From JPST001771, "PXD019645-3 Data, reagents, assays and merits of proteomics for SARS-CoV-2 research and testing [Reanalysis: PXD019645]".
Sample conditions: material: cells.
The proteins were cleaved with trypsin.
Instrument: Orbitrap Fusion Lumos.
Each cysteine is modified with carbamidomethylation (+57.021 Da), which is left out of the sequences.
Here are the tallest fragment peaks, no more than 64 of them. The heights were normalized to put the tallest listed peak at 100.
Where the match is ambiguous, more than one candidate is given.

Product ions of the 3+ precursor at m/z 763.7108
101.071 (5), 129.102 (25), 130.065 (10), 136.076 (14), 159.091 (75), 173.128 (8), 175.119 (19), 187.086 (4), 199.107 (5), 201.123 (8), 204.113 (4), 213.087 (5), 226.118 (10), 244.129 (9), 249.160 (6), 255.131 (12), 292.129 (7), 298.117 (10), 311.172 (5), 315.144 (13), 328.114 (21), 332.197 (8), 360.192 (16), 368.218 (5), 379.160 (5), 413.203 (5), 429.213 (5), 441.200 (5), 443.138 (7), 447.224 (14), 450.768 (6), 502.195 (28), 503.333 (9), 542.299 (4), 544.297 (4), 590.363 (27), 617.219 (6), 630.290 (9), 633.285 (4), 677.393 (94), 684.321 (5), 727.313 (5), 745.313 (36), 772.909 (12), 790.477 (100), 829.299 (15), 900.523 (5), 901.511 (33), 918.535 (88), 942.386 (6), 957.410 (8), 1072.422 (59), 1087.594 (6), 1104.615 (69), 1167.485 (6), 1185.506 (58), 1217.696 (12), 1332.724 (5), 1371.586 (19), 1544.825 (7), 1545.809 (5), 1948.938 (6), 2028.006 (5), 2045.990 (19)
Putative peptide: KDPTGMDPDDIWQLSSSLKR
ID confidence: very strong, 99%
Modified residues: none | Formula: C98H157N27O34S | Theoretical neutral mass: 2288.1107 Da | Error: -0.1 ppm | Matched intensity: 80% | Cleavages seen: 13 of 19 | Observed mass: 2288.111 Da | Stretches of unproven order: K1-D2, T4-M6, P8-D9, S17-K19
Fragment annotation: 175.119 is y1 | 503.333 is y4 | 590.363 is y5 | 677.393 is y6 | 790.477 is y7 | 918.535 is y8 | 1104.615 is y9 | 1217.696 is y10 | 1332.724 is y11 | 772.909 is y13 2+ | 1948.938 is y17 | 2045.990 is y18 | 244.129 is b2 | 630.290 is b6 | 745.313 is b7 | 1072.422 is b10 | 1185.506 is b11 | 1371.586 is b12 | 900.523 is y8-H2O | 901.511 is y8-NH3 | 450.768 is y8-H2O 2+ | 1087.594 is y9-NH3 | 544.297 is y9-NH3 2+ | 226.118 is b2-H2O | 727.313 is b7-H2O | 173.128 is LS-CO internal | 199.107 is PT internal | 201.123 is LS internal | 213.087 is DP internal | 315.144 is WQ internal | 328.114 is DPD internal | 441.200 is PDDI internal | 443.138 is DPDD internal | 502.195 is PTGMD internal | 101.071 is imm(Q) | 159.091 is imm(W)